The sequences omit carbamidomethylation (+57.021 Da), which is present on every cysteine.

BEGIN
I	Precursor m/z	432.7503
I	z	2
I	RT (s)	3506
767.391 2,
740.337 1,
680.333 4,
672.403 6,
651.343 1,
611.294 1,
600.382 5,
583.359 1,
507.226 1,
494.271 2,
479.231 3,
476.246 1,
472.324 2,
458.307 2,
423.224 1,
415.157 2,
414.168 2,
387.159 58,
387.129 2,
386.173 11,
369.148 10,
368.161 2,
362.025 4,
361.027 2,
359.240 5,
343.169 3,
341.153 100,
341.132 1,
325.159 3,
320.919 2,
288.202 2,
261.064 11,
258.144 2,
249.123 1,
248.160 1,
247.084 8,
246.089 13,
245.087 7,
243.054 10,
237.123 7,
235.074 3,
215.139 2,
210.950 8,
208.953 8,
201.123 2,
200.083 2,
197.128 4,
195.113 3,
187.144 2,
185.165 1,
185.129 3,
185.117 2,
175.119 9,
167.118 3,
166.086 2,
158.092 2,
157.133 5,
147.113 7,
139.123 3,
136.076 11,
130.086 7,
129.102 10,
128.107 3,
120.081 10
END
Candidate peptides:
#1 TYQLLAR, probability 90%
Modified residues: none | Theoretical neutral mass: 863.4865 Da | Mass error: -0.5 ppm | Matched intensity: 10% | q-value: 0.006 | Measured neutral mass: 863.486 Da
Peak identities:
- 136.076: imm Y
- 175.119: y1
- 237.123: a2
- 600.382: y5
- 359.240: y3
- 472.324: y4
- 158.092: y1-NH3
- 583.359: y5-NH3

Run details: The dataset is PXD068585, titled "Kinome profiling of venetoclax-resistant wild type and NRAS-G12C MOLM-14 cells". The sample comes from Homo sapiens. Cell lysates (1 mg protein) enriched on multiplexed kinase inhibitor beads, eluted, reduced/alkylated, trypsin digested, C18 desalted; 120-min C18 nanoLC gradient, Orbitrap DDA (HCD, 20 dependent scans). Protein cleavage by trypsin. Precursors were fragmented using HCD; instrument: Q Exactive HF.